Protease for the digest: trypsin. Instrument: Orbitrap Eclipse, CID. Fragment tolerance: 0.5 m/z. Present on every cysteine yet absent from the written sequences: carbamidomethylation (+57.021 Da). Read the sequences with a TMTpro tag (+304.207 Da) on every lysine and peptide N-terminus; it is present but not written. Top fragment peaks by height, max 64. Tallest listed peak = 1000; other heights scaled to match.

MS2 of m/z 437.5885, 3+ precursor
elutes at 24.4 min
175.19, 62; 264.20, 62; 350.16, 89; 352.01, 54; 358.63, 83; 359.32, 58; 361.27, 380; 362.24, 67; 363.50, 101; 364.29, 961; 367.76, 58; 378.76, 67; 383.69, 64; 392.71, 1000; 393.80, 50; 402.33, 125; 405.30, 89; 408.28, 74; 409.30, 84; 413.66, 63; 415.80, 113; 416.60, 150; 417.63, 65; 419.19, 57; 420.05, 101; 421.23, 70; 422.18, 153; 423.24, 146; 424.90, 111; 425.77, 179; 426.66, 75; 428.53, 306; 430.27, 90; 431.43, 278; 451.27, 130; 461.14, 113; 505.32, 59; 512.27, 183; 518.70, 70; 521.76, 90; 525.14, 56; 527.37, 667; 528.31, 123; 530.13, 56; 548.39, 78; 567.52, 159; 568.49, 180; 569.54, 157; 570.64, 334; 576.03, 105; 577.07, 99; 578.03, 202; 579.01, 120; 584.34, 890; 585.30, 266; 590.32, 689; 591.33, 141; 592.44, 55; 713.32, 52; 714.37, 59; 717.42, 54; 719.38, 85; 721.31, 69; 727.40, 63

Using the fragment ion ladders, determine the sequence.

The precursor at m/z 437.5885 with charge 3+ has a neutral mass of 1309.744 Da.

The y ions, taken from the C-terminus, build up from water plus a proton (19.018):
y1 175.19: +156.17 = R
y3 359.32: +184.13 = maybe A + L/I, or P + S; order not shown
y4 430.27: +70.95 = A
y5 527.37: +97.10 = P
y6 584.34: +56.97 = G
y7 721.31: +136.97 = H
Final y -> MH+: 589.44 = maybe E + R, or V + W, after taking off the terminal +304.21; order not shown

b series read N-terminus first; origin at a proton (1.007):
b? 461.14: +460.13 = maybe R, or G + V, after taking off the terminal +304.21; order not shown
b? 590.32: +129.18 = E
b? 727.40: +137.08 = H

That gives <gap 460.13>EHGPA<gap 184.13>R; these steps do not settle the rest.

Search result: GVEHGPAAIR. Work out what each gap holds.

The gap of 460.13 is (tmtpro)-GV, calculated 460.297.
The gap of 184.13 is AI, calculated 184.121.
Its calculated mass is 1309.743 Da, and the precursor gives 1309.744.

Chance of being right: 99%
Peak labels:
y1 175.19
y5 2+ 264.20
y3 359.32
y7 2+ 361.27
b4 2+ 364.29
b5 2+ 392.71
y8 2+ 425.77
y4 430.27
b2 461.14
b8 2+ 512.27
y5 527.37
y5 M+1 528.31
y6 584.34
y6 M+1 585.30
b3 590.32
b3 M+1 591.33
y7 721.31
b4 727.40